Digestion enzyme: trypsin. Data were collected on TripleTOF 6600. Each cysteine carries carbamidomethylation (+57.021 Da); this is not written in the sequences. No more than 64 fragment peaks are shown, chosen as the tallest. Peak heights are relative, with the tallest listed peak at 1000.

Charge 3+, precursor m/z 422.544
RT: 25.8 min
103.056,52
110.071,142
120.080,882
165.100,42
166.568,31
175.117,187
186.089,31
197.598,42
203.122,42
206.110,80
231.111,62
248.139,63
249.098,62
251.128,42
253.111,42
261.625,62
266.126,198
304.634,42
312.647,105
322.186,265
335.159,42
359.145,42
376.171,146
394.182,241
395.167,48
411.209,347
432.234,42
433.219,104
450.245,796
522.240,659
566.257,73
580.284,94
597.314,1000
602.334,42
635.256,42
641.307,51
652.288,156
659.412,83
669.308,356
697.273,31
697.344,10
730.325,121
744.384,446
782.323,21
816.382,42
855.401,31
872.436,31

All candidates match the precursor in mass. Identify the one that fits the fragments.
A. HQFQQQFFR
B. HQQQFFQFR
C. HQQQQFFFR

It is B, HQQQFFQFR. Matching the b and y ions to the spectrum gives 6 for A, 14 for B and 9 for C.

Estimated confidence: very strong, 99%
Peak identities:
110.071  imm(H)
120.080  imm(F)
175.117  y1
197.598  b3^2
249.098  b2-17
253.111  b4-17^2
261.625  b4^2
266.126  b2
322.186  y2
335.159  b5^2
376.171  b3-18
394.182  b3
432.234  y3-18
433.219  y3-17
450.245  y3
522.240  b4
580.284  y4-17
597.314  y4
652.288  b5-17
669.308  b5
744.384  y5
816.382  b6
855.401  y6-17
872.436  y6